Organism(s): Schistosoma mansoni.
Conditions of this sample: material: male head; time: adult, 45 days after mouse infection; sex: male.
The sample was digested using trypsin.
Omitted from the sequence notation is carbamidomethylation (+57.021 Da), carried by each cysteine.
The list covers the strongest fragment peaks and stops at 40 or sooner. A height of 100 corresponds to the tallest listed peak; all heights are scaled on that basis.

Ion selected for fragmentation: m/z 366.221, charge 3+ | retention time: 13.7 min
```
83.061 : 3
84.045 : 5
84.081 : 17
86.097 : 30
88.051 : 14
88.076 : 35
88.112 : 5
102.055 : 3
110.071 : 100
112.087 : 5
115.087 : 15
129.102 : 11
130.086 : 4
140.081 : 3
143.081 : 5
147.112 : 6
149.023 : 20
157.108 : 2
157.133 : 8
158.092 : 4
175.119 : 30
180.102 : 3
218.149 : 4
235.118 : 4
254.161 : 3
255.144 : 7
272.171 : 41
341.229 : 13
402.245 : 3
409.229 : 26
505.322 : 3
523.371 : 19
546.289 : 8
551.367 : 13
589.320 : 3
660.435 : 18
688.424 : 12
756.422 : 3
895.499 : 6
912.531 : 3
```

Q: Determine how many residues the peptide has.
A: The peptide is 9 residues long.

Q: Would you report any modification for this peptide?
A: No, none to report.

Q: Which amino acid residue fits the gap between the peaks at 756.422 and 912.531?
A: Between the peaks lies a gap of 156.109, matching arginine (R), for which the residue mass is 156.101.

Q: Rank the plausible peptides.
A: AIRPLHHPR
Chance of being right: 99%

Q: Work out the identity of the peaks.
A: 175.119 = y1 +R, 272.171 = y2 +P, 409.229 = y3 +H, 546.289 = y4 +H, 756.422 = y6 +PL, 912.531 = y7 +R, 341.229 = b3 +AIR, 551.367 = b5 +PL, 688.424 = b6 +H, 157.108 = y1-H2O, 158.092 = y1-NH3, 254.161 = y2-H2O, 255.144 = y2-NH3, 895.499 = y7-NH3, 157.133 = a2, 523.371 = a5, 235.118 = internal HP, 86.097 = immonium L/I, 110.071 = immonium H, 112.087 = immonium R-NH3

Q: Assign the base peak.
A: The ion observed at m/z 110.071 is immonium H. It represents the immonium ion of histidine.